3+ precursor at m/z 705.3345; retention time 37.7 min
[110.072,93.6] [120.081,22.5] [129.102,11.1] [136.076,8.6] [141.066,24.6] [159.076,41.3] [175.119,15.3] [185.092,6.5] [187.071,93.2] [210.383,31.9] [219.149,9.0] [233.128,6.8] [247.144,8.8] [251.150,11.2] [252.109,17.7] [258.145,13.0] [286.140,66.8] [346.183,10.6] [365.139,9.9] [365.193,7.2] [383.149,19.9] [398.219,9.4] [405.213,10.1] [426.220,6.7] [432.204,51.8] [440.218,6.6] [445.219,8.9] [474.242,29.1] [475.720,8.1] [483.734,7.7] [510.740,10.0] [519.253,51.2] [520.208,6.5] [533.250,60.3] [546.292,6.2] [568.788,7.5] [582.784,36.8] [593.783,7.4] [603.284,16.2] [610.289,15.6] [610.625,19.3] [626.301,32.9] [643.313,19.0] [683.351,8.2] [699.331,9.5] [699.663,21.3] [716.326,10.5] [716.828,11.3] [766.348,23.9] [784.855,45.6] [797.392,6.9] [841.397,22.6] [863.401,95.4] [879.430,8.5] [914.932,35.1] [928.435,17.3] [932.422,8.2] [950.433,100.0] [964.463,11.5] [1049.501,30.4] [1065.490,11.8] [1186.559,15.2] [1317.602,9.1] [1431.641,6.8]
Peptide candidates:
- GEVFLHNMHVSPYEQGNR	99%
Modifications: none
Chemical formula: C92H136N28O28S
Monoisotopic mass: 2112.9800 Da
Precursor mass error: +0.8 ppm
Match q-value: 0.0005
Source protein: SsrA-binding protein (smpB, O32230)
Order taken from the database: G1-E2, G16-N17
Annotation:
[110.072,93.6](imm. H) [120.081,22.5](imm. F) [129.102,11.1](none) [136.076,8.6](imm. Y) [141.066,24.6](none) [159.076,41.3](a2) [175.119,15.3](y1) [185.092,6.5](internal SP) [187.071,93.2](b2) [210.383,31.9](none) [219.149,9.0](internal VF-CO) [233.128,6.8](none) [247.144,8.8](internal VF) [251.150,11.2](internal LH) [252.109,17.7](internal HN) [258.145,13.0](a3) [286.140,66.8](b3) [346.183,10.6](y3) [365.139,9.9](none) [365.193,7.2](internal LHN) [383.149,19.9](internal HNM) [398.219,9.4](internal FLH) [405.213,10.1](none) [426.220,6.7](none) [432.204,51.8](y7++) [440.218,6.6](none) [445.219,8.9](none) [474.242,29.1](y4) [475.720,8.1](y8++) [483.734,7.7](none) [510.740,10.0](none) [519.253,51.2](none) [520.208,6.5](internal HNMH) [533.250,60.3](b9++) [546.292,6.2](b5) [568.788,7.5](none) [582.784,36.8](b10++) [593.783,7.4](y10++) [603.284,16.2](y5) [610.289,15.6](y15+++) [610.625,19.3](y15+++ M+1) [626.301,32.9](b11++) [643.313,19.0](y16+++) [683.351,8.2](b6) [699.331,9.5](precursor-H2O+++) [699.663,21.3](precursor-NH3+++) [716.326,10.5](y12++) [716.828,11.3](y12++ M+1) [766.348,23.9](y6) [784.855,45.6](y13++) [797.392,6.9](b7) [841.397,22.6](y14++) [863.401,95.4](y7) [879.430,8.5](none) [914.932,35.1](y15++) [928.435,17.3](b8) [932.422,8.2](y8-H2O) [950.433,100.0](y8) [964.463,11.5](y16++) [1049.501,30.4](y9) [1065.490,11.8](b9) [1186.559,15.2](y10) [1317.602,9.1](y11) [1431.641,6.8](y12)

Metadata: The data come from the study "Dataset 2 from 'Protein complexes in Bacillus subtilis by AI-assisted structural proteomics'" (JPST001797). The sample is from Bacillus subtilis subsp. subtilis str. 168. Whole-cell crosslinking mass spectrometry maps protein-protein interactions in Bacillus subtilis. Cells were crosslinked in suspension with the cleavable crosslinker DSSO, lysed, and this dataset covers the cell debris (insoluble) proteome, digested, enriched and fractionated by strong cation exchange and peptide size exclusion chromatography. Interactions were used to validate AlphaFold-Multimer structural models. Recorded for this sample: strain: 168; material: cell debris (insoluble fraction); treatment: in-cell crosslinking with DSSO; fraction: SCX 14. Proteolysis: trypsin. Measurements were performed with Q Exactive HF as the instrument.